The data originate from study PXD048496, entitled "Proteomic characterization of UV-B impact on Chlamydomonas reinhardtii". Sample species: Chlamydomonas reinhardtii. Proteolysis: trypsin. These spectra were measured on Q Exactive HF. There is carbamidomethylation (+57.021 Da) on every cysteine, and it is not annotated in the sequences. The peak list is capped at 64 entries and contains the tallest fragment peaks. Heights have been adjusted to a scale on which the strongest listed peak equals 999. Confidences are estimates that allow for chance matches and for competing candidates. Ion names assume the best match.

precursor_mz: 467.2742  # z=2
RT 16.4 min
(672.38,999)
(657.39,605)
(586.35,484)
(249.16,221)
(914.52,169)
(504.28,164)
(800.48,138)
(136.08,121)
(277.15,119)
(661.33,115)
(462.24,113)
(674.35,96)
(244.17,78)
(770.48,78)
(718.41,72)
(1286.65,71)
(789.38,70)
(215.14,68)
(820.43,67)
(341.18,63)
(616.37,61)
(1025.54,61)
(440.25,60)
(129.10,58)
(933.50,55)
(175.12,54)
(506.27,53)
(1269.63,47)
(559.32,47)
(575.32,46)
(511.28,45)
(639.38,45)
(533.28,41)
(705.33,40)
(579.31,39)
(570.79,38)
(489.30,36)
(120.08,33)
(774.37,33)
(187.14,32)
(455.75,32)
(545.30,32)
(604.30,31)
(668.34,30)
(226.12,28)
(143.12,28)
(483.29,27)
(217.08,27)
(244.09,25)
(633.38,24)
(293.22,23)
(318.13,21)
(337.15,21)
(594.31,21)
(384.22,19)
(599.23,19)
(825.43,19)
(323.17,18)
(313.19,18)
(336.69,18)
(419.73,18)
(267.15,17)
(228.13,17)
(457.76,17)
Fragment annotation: 129.10 -> y1-H2O | 136.08 -> Imm-Y | 226.12 -> int(APG) | 249.16 -> a2 | 277.15 -> b2 | 341.18 -> int(PGSV) | 440.25 -> int(PGSVV) | 489.30 -> y5 | 586.35 -> y6 | 639.38 -> y7-H2O | 657.39 -> y7 | 770.48 -> y8
Plausible peptides: {"YLAPGSVVK": 0.98}
PTMs: none; Molecular formula: C44H72N10O12; Mass error: +0.8 ppm; Intensity explained: 36%; Cleavages seen: 4 of 8